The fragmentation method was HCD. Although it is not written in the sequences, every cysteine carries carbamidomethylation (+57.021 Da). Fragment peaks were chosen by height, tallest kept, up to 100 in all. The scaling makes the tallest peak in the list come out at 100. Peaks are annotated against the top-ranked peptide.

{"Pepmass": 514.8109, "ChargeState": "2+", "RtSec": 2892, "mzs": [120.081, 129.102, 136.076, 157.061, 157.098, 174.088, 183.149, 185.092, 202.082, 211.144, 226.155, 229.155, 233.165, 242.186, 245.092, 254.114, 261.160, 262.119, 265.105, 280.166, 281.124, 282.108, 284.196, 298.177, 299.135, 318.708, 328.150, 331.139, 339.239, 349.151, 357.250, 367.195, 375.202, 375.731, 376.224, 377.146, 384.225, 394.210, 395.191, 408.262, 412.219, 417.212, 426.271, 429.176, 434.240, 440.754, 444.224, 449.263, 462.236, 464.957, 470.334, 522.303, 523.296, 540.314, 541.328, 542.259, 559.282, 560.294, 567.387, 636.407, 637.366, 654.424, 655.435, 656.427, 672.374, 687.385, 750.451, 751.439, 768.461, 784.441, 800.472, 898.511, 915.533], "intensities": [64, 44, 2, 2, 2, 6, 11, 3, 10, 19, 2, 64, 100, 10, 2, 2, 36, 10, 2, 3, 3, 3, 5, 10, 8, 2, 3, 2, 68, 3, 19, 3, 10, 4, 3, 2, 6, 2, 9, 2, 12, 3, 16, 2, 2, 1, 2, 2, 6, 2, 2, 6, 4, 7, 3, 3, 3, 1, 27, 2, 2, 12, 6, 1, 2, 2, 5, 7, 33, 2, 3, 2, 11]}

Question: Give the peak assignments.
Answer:
120.081 Imm-F
157.098 internal SP-28
174.088 internal NS-28
185.092 internal SP
202.082 internal NS
211.144 y2-18
226.155 internal KP
229.155 y2
233.165 a2
242.186 internal LK
261.160 b2
262.119 internal FN
280.166 internal SPL-18
281.124 internal NSP-18
284.196 y5^2
298.177 internal SPL
299.135 internal NSP
318.708 y6-18^2
331.139 internal FNS-18
339.239 y3-18
349.151 internal FNS
357.250 y3
375.202 b3
375.731 y7-18^2
376.224 y7-17^2
412.219 internal NSPL
426.271 internal SPLK
434.240 a4
440.754 b8-17^2
444.224 b4-18
449.263 b8^2
462.236 b4
470.334 y4
542.259 b5-17
559.282 b5
567.387 y5
636.407 y6-18
654.424 y6
672.374 b6
750.451 y7-18
751.439 y7-17
768.461 y7
800.472 b7
898.511 y8-17
915.533 y8

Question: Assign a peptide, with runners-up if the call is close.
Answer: LFNSPLKPL, very high, 99%

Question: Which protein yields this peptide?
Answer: Cyclin-dependent kinase 8 (CDK8, P49336), residues 179 to 187 (shared; other genes: 1).

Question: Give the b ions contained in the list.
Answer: b2, b3, b4, b5, b6, b7 and b8.